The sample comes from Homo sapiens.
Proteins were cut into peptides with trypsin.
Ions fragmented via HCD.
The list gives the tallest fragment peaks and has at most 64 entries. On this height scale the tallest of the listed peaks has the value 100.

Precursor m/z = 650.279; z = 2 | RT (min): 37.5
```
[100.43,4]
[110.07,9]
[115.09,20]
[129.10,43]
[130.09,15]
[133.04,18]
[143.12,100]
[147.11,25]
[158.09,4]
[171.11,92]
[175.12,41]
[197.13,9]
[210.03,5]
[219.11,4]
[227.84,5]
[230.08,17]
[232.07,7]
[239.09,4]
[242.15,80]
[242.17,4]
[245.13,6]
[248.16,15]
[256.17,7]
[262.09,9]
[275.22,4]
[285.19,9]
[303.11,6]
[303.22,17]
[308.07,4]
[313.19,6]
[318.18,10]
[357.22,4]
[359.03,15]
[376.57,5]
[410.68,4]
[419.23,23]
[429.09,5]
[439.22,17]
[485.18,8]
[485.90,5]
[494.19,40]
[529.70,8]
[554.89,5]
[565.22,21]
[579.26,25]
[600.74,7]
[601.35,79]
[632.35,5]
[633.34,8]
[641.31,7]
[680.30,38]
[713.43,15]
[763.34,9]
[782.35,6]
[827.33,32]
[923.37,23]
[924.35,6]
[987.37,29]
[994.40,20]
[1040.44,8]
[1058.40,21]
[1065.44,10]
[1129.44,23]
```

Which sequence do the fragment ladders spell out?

A precursor at m/z 650.279 with charge 2+ means a neutral mass of 1298.543 Da.

y ions: C-terminus first, starting mass water plus a proton (19.018):
y1 147.11: +128.09 = K
y2 248.16: +101.05 = T
y4 419.23: +171.07 = possibly G + N
y5 579.26: +160.03 = C(+57.02)
y6 680.30: +101.04 = T
y7 827.33: +147.03 = M(+15.99)
y8 987.37: +160.04 = C(+57.02)
y9 1058.40: +71.03 = A
y10 1129.44: +71.04 = A
Last y ion to whole peptide (MH+): 170.11 = possibly A + V, or G + L/I

From a start of one proton (1.007), the b ions read from the N-terminal end:
b2 171.11: +170.10 = possibly A + V, or G + L/I
b3 242.15: +71.04 = A
b4 313.19: +71.04 = A

From these steps alone: {170.10}AAC[Carbamidomethyl]M[Oxidation]TC[Carbamidomethyl]{171.07}TK.

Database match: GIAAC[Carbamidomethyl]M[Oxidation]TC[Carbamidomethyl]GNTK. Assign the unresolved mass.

170.10: GI, 170.106 by calculation
171.07: GN, 171.064 by calculation
Whole peptide: calculated 1298.542 Da, measured 1298.543.

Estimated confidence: 0.99
Interpreted peaks:
  143.12 a2
  171.11 b2
  242.15 b3
  129.10 y1-H2O
  494.19 y8^2
  680.30 y6
  827.33 y7
  987.37 y8
  147.11 y1
  579.26 y5
  1129.44 y10
  923.37 y8-CH4SO
  419.23 y4
  1058.40 y9
  565.22 y10^2
  994.40 y9-CH4SO
  133.04 C(cam) immonium
  248.16 y2
  130.09 y1-NH3
  1065.44 y10-CH4SO
  763.34 y7-CH4SO
  285.19 a4
  262.09 internal TC[Carbamidomethyl]
  529.70 y9^2
  485.18 y8-H2O^2
  232.07 internal AC[Carbamidomethyl]
  256.17 internal IAA
  303.11 internal AAC[Carbamidomethyl]
  313.19 b4
  308.07 internal C[Carbamidomethyl]M[Oxidation]